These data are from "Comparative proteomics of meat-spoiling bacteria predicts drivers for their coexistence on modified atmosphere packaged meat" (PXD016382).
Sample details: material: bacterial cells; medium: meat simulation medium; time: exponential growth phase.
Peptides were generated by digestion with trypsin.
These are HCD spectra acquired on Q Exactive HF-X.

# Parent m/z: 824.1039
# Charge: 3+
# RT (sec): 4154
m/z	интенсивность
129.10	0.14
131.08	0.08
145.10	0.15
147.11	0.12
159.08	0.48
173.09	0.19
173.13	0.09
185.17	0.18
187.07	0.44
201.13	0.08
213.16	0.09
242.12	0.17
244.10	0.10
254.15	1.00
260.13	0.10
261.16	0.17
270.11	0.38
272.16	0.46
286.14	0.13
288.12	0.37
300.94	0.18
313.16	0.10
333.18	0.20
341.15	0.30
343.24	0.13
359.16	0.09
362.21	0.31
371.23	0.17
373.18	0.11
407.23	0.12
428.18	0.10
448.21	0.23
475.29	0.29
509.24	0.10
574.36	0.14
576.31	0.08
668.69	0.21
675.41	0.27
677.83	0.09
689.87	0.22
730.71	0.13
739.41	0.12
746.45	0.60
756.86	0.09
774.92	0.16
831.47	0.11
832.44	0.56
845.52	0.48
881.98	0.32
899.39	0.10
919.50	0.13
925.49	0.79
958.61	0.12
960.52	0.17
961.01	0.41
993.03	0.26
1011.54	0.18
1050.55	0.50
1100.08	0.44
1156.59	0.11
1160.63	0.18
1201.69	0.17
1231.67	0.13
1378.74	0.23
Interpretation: ASIVDFADEHAIDQLVATVLTNK - 90%
Modifications: none
Precursor error: +6.0 ppm
Explained intensity: 52%
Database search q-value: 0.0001
Observed mass: 2469.290 Da
Order not shown by the fragments: A1-S2, A7-I12, D13-Q14
Matched peaks:
129.10 → y1-H2O
131.08 → y2++
147.11 → y1
159.08 → b2
173.09 → y3-NH3++
173.13 → SI-CO internal
185.17 → IV-CO internal
187.07 → AD internal
201.13 → SI internal
213.16 → IV internal
244.10 → DQ internal
254.15 → b3-H2O
261.16 → y2
272.16 → b3
343.24 → a4
362.21 → y3
371.23 → b4
475.29 → y4
574.36 → y5
675.41 → y6
746.45 → y7
756.86 → b14++
845.52 → y8
919.50 → y17++
958.61 → y9
993.03 → y18++
1050.55 → y19++
1100.08 → y20++
1201.69 → y11